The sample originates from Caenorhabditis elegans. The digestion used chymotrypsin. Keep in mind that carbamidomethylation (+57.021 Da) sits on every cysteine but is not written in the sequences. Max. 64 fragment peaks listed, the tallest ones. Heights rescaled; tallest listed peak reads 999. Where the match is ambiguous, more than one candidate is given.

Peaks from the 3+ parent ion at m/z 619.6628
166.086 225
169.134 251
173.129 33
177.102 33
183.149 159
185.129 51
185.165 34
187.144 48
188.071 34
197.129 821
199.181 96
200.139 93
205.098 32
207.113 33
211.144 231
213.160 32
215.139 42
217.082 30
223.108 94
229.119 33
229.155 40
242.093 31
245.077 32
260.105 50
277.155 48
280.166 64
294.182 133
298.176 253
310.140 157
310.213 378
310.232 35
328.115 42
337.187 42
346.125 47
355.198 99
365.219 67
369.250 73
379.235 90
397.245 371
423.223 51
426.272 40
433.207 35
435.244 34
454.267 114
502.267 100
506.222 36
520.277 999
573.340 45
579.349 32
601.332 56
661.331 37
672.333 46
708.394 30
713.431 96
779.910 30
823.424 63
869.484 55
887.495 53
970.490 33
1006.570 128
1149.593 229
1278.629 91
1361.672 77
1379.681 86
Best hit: IIRKSDSSFDETIAKF
Assignment confidence: 99%
Molecular formula: C83H133N21O27 | Calculated monoisotopic mass: 1855.9680 Da | Protein: Protein disulfide-isomerase 1 (pdi-1, Q17967) | Location: 260-275 | Order taken from the database: I1-D6
Fragment ions: y1 at 166.086, y2 at 294.182, y3 at 365.219, y5 at 579.349, y6 at 708.394, y7 at 823.424, y8 at 970.490, b6 at 713.431, b8 at 887.495, b10 at 1149.593, b11 at 1278.629, b12 at 1379.681, y2-NH3 at 277.155, b8-H2O at 869.484, b8-H2O^2+ at 435.244, b12-H2O at 1361.672, a2 at 199.181, int(DET-H2O) at 328.115, int(DET) at 346.125